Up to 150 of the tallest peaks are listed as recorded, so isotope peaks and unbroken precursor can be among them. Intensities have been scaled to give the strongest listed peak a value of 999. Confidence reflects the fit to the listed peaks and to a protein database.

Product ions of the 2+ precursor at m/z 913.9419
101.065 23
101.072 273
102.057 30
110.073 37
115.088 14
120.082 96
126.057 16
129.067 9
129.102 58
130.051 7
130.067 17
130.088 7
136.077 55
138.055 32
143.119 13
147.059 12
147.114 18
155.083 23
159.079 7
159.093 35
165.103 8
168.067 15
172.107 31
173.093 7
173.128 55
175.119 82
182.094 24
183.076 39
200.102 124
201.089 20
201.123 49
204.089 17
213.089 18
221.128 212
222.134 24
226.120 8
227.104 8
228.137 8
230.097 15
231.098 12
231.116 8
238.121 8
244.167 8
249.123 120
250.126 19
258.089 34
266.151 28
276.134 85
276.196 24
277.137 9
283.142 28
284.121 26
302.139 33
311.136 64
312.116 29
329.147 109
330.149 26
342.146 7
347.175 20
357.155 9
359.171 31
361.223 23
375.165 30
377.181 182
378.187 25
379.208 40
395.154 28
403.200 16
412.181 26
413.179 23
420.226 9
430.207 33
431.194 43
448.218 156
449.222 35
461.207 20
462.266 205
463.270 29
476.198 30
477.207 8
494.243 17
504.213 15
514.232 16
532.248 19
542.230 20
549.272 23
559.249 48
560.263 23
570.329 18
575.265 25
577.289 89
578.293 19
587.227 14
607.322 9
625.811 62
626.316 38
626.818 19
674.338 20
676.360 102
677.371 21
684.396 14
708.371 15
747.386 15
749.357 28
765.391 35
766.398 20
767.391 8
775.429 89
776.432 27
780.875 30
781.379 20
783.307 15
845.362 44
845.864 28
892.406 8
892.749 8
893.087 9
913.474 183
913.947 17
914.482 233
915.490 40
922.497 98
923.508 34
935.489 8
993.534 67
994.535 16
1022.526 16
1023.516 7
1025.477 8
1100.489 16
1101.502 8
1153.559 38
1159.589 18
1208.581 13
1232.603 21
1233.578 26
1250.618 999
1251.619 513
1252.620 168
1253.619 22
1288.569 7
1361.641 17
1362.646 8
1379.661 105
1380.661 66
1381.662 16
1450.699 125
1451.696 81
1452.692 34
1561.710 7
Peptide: TFQAEPC(cam)AFVVDTSVR, secure
Chemical formula: C80H123N21O26S
Precursor error: +1.3 ppm
Source protein: Fibrous sheath-interacting protein 2 (FSIP2, Q5CZC0)
Location: 578-593
Protein's organism: Homo sapiens
Matched peaks: y1 175.119 | y4 462.266 | y5 577.289 | y6 676.360 | y7 775.429 | y8 922.497 | y9 993.534 | y10 1153.559 | y11 1250.618 | y11^2 625.811 | y12 1379.661 | y13 1450.699 | b2 249.123 | b3 377.181 | b4 448.218 | y5-NH3 560.263 | y11-H2O 1232.603 | y12-H2O 1361.641 | y14-H2O^2 780.875 | b3-H2O 359.171 | b4-H2O 430.207 | b4-NH3 431.194 | b5-H2O 559.249 | a2 221.128 | a4 420.226 | int. QA-CO 172.107 | int. QA 200.102 | int. EP 227.104 | int. PC(cam)-CO 230.097 | int. PC(cam) 258.089 | int. FQ 276.134 | int. QAE-H2O 311.136 | int. QAE 329.147 | int. PC(cam)AF 476.198 | int. PC(cam)AFV 575.265 | F immonium 120.082 | a2 iso1 222.134 | b2 iso1 250.126 | int. FQ iso1 277.137 | int. QAE iso1 330.149 | b3 iso1 378.187 | b4 iso1 449.222 | y4 iso1 463.270 | y5 iso1 578.293 | y11^2 iso1 626.316 | y11^2 iso2 626.818 | y7 iso1 776.432 | y14-H2O^2 iso1 781.379 | y8 iso1 923.508 | y9 iso1 994.535 | y11 iso1 1251.619 | y11 iso2 1252.620 | y11 iso3 1253.619 | y12-H2O iso1 1362.646 | y12 iso1 1380.661 | y12 iso2 1381.662 | y13 iso1 1451.696 | y13 iso2 1452.692

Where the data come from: Derived from Homo sapiens. The digesting enzyme was trypsin. Fragmentation was done with HCD.